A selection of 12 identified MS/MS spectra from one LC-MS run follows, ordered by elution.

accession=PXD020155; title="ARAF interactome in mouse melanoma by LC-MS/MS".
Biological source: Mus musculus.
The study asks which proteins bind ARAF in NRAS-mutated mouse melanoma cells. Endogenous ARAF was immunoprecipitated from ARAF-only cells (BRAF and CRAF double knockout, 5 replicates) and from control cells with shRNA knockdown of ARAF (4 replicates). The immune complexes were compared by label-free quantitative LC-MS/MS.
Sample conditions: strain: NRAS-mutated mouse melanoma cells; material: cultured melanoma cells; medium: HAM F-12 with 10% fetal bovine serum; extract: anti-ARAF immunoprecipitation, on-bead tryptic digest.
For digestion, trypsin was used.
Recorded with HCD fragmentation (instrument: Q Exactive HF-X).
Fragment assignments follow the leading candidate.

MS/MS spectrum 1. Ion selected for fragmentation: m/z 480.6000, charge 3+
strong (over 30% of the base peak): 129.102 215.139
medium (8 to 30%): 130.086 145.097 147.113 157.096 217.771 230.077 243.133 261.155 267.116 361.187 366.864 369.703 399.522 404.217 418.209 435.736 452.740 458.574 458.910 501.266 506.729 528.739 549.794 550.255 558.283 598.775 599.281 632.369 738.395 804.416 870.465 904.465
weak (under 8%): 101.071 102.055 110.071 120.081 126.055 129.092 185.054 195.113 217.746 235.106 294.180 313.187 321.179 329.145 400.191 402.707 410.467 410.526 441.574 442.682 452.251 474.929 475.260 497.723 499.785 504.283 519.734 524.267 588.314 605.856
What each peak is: {"129.102": "y1-18", "501.266": "y4", "230.077": "b2", "147.113": "y1", "870.465": "y8", "130.086": "y1-17", "404.217": "y3", "435.736": "y8^2", "558.283": "y5", "499.785": "y9^2", "102.055": "immonium E", "329.145": "b3", "475.260": "p-17^3 isotope", "101.071": "immonium Q", "313.187": "int. KPS", "474.929": "p-17^3", "605.856": "y11^2"}
Sequence: DNVLKPSKGPQEK
Assignment confidence: very high
Bonds covered: 8 of 12
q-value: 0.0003
Stretches of unproven order: D1-N2, P6-K8, Q11-E12

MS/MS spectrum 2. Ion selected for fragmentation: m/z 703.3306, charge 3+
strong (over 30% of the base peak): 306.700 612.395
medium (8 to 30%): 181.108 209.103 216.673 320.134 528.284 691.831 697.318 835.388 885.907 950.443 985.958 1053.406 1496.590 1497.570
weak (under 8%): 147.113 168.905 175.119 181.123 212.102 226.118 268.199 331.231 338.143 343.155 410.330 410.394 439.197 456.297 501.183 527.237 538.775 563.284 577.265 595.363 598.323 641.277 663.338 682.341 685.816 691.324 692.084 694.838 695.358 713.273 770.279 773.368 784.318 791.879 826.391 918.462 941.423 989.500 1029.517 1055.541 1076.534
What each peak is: {"306.700": "y5^2", "612.395": "y5", "209.103": "b2", "528.284": "y10^2", "950.443": "y20^2", "1496.590": "b17", "985.958": "y21^2", "181.108": "a2", "697.318": "p-18^3", "835.388": "y18^2", "320.134": "b3-18", "885.907": "y19^2", "1053.406": "b12", "941.423": "y20-18^2", "175.119": "y1", "338.143": "b3", "212.102": "int. GPG", "826.391": "y18-18^2", "595.363": "y5-17", "791.879": "y17^2", "784.318": "b9", "1055.541": "y10", "682.341": "y14-18^2", "439.197": "b4"}
Sequence: HAETSGGSGPGDSGPSDPRLAR
Assignment confidence: high
Bonds covered: 9 of 21
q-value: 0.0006
Stretches of unproven order: G6-G9, P10-D12, S13-D17, P18-A21

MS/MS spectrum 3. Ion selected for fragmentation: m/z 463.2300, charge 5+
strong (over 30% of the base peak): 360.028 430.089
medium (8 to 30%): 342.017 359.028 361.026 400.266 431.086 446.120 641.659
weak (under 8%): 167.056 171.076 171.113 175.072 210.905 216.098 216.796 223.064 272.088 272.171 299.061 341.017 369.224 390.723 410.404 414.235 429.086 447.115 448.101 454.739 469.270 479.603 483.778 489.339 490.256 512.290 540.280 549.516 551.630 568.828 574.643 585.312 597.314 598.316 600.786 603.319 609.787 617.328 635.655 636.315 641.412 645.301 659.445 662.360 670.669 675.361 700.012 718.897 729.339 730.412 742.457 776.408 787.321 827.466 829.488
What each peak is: {"641.659": "y17^3", "400.266": "y3", "829.488": "y7", "603.319": "y16^3", "670.669": "y18^3", "568.828": "y10^2", "742.457": "y6", "512.290": "y9^2", "216.098": "b2", "483.778": "y8^2", "641.412": "y5"}
Sequence: TNSSDSERSPDLGHSTQIPRK
Assignment confidence: high
Bonds covered: 11 of 20
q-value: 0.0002
Stretches of unproven order: T1-N2, S6-D11, Q17-I18, P19-K21

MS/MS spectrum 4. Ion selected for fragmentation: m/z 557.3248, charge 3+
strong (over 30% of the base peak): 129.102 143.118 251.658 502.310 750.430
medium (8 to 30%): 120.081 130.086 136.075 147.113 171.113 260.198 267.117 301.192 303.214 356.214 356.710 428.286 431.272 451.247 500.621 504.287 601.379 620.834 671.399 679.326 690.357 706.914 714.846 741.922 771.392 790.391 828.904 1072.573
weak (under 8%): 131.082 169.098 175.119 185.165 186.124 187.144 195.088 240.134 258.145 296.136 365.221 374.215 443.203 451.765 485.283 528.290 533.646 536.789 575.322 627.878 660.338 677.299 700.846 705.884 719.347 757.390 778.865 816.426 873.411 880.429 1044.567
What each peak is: {"750.430": "y15^2", "143.118": "a2", "129.102": "y1-18", "171.113": "b2", "147.113": "y1", "428.286": "y4", "500.621": "y15^3", "671.399": "y13^2", "706.914": "y14^2", "130.086": "y1-17", "260.198": "y2", "741.922": "y15-17^2", "533.646": "y16^3", "627.878": "y12^2", "705.884": "b15^2", "258.145": "b3", "240.134": "b3-18"}
Sequence: AVSASKERGGVSLPALK
Assignment confidence: high
Bonds covered: 8 of 16
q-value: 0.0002
Stretches of unproven order: K6-L13, P14-A15

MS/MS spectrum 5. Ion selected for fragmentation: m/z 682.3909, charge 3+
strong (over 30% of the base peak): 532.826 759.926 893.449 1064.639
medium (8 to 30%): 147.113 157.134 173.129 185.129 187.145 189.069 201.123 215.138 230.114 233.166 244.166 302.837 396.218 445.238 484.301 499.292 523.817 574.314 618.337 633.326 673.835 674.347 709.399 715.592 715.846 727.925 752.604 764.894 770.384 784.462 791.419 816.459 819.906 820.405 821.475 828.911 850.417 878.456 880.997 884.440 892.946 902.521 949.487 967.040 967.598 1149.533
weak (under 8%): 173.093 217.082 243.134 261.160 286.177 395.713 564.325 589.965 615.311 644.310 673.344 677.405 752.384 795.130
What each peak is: {"759.926": "y13^2", "709.399": "y12^2", "727.925": "y13-64^2", "816.459": "y14^2", "574.314": "y9-17^2", "147.113": "y1", "396.218": "b4-18", "185.129": "b2", "157.134": "a2", "286.177": "b3", "677.405": "y12-64^2"}
Sequence: LATQLTGPVM[Oxidation]PIRNVYKK
Assignment confidence: high
Bonds covered: 6 of 17
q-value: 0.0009
Stretches of unproven order: L1-A2, G7-K17

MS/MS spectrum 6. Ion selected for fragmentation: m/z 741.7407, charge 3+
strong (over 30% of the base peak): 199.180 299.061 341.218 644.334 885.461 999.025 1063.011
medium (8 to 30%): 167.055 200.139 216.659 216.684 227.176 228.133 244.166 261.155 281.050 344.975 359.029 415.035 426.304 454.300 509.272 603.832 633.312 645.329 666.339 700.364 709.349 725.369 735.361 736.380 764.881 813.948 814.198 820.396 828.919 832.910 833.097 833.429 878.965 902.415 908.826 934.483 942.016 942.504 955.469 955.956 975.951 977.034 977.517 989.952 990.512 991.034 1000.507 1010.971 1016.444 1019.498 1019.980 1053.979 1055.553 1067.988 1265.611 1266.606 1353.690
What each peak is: {"999.025": "y18^2", "199.180": "a2", "885.461": "y16^2", "644.334": "y7", "341.218": "b3", "828.919": "y15^2", "227.176": "b2", "942.016": "y17^2", "990.512": "y18-17^2", "1055.553": "y19^2", "764.881": "y14^2", "820.396": "y15-17^2", "261.155": "y3", "902.415": "y9", "426.304": "a4", "700.364": "y13^2", "454.300": "b4"}
Sequence: LINLLQERVKNEEPSAQGGK
Assignment confidence: very high
Bonds covered: 10 of 19
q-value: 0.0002
Stretches of unproven order: R8-N11, P14-Q17, G18-K20

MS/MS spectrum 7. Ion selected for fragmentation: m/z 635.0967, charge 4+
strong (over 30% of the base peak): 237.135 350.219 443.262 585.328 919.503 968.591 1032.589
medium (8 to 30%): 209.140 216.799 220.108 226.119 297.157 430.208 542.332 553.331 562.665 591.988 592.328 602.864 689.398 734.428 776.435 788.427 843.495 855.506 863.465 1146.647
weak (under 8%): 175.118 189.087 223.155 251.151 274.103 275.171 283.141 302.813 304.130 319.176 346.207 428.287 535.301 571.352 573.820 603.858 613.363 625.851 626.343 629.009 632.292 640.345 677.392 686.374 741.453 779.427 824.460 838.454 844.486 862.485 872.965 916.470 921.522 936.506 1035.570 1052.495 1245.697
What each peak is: {"443.262": "y4", "863.465": "y8", "788.427": "b16^2", "542.332": "y5", "689.398": "y6", "430.208": "b4", "776.435": "y7", "640.345": "b6", "916.470": "b19-17^2", "779.427": "b16-18^2", "275.171": "y2", "872.965": "b18-17^2", "346.207": "y3"}
Sequence: FGPQPLPGKRPASGQGVSSFVPAQK
Assignment confidence: high
Bonds covered: 10 of 24
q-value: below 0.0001
Stretches of unproven order: F1-Q4, P5-L6, P7-G16, Q24-K25

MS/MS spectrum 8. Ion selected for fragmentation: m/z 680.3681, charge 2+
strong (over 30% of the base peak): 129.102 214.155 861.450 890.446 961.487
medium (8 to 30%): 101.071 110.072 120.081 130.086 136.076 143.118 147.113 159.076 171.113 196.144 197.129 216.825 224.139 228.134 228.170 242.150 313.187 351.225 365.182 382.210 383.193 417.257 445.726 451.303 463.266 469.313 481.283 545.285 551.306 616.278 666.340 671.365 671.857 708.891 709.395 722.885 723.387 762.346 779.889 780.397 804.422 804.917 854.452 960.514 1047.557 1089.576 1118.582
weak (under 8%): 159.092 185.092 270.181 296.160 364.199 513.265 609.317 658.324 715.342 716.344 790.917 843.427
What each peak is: {"861.450": "y8", "129.102": "y1-18", "214.155": "a2", "1118.582": "y11", "242.150": "b2", "671.365": "p-18^2", "666.340": "b7-17", "228.170": "y2-18", "147.113": "y1", "313.187": "b3", "1047.557": "y10", "671.857": "p-17^2", "224.139": "b2-18", "382.210": "b4-18", "383.193": "b4-17", "130.086": "y1-17", "101.071": "a1", "616.278": "int. PSSQLC", "960.514": "y9", "296.160": "b3-17", "513.265": "int. PSSQL"}
Sequence: QLASVPSSQLCVK
Assignment confidence: high
Bonds covered: 5 of 12
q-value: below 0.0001
Stretches of unproven order: Q1-L2, P6-V12

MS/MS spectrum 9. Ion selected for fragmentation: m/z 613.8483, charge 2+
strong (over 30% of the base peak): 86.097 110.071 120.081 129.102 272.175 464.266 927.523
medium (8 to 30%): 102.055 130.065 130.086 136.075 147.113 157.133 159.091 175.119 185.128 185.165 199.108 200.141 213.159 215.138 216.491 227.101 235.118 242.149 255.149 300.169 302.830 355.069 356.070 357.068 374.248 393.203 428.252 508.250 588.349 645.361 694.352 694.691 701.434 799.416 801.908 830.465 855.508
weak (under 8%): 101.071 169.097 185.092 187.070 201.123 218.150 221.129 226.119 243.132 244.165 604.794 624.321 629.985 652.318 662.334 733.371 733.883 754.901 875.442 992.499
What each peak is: {"464.266": "y8^2", "86.097": "immonium L/I", "927.523": "y8", "272.175": "a2", "129.102": "y1-18", "185.165": "int. LV-28", "227.101": "int. PE", "147.113": "y1", "701.434": "y6", "130.086": "y1-17", "199.108": "int. PE-28", "200.141": "y2-18", "159.091": "immonium W", "102.055": "immonium E", "508.250": "b4-18", "588.349": "y5", "300.169": "b2", "830.465": "y7", "213.159": "int. LV", "374.248": "y3", "215.138": "int. EL-28", "201.123": "y2-17", "243.132": "int. EL", "218.150": "y2"}
Sequence: WLPELVDRAK
Assignment confidence: very high
Bonds covered: 7 of 9
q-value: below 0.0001
Stretches of unproven order: W1-L2, V6-D7

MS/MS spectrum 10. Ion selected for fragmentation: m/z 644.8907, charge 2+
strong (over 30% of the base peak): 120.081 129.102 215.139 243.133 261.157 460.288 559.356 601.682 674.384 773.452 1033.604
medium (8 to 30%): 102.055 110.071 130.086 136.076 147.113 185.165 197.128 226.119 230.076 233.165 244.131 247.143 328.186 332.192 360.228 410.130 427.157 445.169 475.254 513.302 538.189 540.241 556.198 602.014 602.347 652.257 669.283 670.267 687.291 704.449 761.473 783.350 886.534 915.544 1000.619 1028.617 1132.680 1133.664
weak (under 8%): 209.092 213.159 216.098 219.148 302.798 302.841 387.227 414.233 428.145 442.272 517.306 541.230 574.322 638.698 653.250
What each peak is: {"129.102": "y1-18", "261.157": "y2", "147.113": "y1", "130.086": "y1-17", "915.544": "b9", "761.473": "b7", "704.449": "b6", "1028.617": "b10", "197.128": "a2", "244.131": "y2-17", "414.233": "y4-17"}
Sequence: [Gln->pyro-Glu]-QIPRILGPGLNK
Assignment confidence: high
Bonds covered: 5 of 11
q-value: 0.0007
Stretches of unproven order: Q1-L6, P8-G9

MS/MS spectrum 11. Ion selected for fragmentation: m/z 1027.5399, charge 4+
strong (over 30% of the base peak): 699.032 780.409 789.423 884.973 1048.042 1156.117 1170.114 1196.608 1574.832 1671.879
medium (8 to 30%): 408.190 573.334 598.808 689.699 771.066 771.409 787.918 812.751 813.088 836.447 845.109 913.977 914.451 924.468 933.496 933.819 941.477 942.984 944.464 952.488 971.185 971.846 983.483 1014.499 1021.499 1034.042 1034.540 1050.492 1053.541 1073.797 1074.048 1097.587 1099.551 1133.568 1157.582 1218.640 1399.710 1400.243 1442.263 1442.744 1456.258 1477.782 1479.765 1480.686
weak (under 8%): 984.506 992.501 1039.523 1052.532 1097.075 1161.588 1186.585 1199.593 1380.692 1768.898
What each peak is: {"884.973": "y16^2", "1170.114": "b20^2", "1196.608": "y10", "789.423": "y7", "1048.042": "b18^2", "780.409": "b20^3", "1574.832": "y14", "1671.879": "y15", "699.032": "b18^3", "787.918": "y14^2", "836.447": "y15^2", "1477.782": "y13", "1456.258": "b26^2", "942.984": "b16^2", "933.496": "b25^3", "1218.640": "b21^2", "771.409": "y7-18", "1097.587": "b10-18", "813.088": "b21^3 isotope", "971.185": "b26^3", "952.488": "y8", "1099.551": "y9", "598.808": "y10^2", "845.109": "b22^3", "1399.710": "b25^2", "573.334": "int. PPPPAL", "812.751": "b21^3", "408.190": "int. PFY", "1161.588": "b20-17^2", "1039.523": "b18-17^2"}
Sequence: MRQSILEGLSFSRQNHPLPFPPPPALPFYPASVYPR
Assignment confidence: high
Bonds covered: 11 of 35
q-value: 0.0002
Stretches of unproven order: M1-H16, P17-L18, P19-F20, P24-A25, P30-R36

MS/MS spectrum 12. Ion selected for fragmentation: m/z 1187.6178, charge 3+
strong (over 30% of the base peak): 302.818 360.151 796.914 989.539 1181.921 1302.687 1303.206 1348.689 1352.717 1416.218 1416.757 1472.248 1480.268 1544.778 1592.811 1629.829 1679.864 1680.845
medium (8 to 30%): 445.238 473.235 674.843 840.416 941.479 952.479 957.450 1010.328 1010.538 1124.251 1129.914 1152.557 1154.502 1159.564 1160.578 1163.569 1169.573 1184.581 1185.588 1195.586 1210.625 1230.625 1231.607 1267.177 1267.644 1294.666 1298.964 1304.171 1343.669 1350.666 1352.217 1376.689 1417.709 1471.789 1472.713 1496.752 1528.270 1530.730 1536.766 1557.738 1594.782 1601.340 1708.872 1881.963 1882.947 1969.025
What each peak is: {"1592.811": "y13", "1302.687": "y22^2", "1348.689": "y11", "1544.778": "y26^2", "1352.717": "y23^2 isotope", "1480.268": "y25^2", "1679.864": "y14", "1629.829": "y28^2", "796.914": "y13^2", "1181.921": "p-17^3", "360.151": "b4", "989.539": "y8", "1352.217": "y23^2", "840.416": "y14^2", "1210.625": "y20^2", "957.450": "b9", "674.843": "y11^2", "445.238": "a5", "473.235": "b5", "1969.025": "b18", "1601.340": "y27^2", "1267.177": "y21^2", "952.479": "y16-17^2", "1471.789": "y25-17^2", "1881.963": "b17"}
Sequence: SSQGLEQQVAITRLEQISPFPFDLIMREAEK
Assignment confidence: high
Bonds covered: 12 of 30
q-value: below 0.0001
Stretches of unproven order: S1-Q3, T12-I17, P19-F20, P21-D23, L24-K31